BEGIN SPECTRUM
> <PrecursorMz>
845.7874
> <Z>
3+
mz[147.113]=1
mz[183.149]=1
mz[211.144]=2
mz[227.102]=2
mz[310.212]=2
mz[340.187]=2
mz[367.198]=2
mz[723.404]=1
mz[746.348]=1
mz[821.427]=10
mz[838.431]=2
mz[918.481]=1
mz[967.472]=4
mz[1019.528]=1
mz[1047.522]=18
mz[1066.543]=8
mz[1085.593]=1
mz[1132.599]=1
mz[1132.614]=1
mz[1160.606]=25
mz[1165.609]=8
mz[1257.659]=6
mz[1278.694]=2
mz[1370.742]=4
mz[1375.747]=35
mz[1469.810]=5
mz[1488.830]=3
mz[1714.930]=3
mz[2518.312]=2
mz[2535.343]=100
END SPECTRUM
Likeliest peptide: GHRIEEVPELPLVVEDKVEGYK [0.99]
PTMs: none
Monoisotopic mass: 2534.3381 Da
Backbone bonds with an ion: 12 of 21
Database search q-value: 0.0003
Matched peaks: 147.113 y1; 183.149 internal-LP-28; 211.144 internal-LP; 227.102 internal-PE; 310.212 internal-PLV; 340.187 internal-PEL; 367.198 y3; 723.404 y6; 821.427 b7; 838.431 y7; 918.481 b8; 967.472 y8; 1019.528 a9; 1047.522 b9; 1066.543 y9; 1132.614 a10; 1160.606 b10; 1165.609 y10; 1257.659 b11; 1278.694 y11; 1370.742 b12; 1375.747 y12; 1469.810 b13; 1488.830 y13; 1714.930 y15; 2535.343 p

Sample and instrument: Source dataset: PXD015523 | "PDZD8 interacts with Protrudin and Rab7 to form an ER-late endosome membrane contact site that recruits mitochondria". The sample analysed here came from Homo sapiens. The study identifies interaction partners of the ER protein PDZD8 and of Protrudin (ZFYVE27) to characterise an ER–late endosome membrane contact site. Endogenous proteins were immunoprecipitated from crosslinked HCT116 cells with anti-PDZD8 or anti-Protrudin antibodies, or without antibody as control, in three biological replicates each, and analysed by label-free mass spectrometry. DSP-crosslinked HCT116 lysates; antibody pull-down on protein G magnetic beads, on-column trypsin digestion, C18 StageTips; 50 cm PepMap column, 140 min gradient, Q Exactive Plus, data-dependent top-10 HCD; MaxQuant/Andromeda peak lists. Sample details: strain: HCT116; material: cells; treatment: DSP crosslinking; extract: immunoprecipitation, on-bead tryptic digest. Proteolytic enzyme: trypsin. Data were collected on Q Exactive Plus. Fragments with a clear isotope pattern were recalculated as singly charged ions.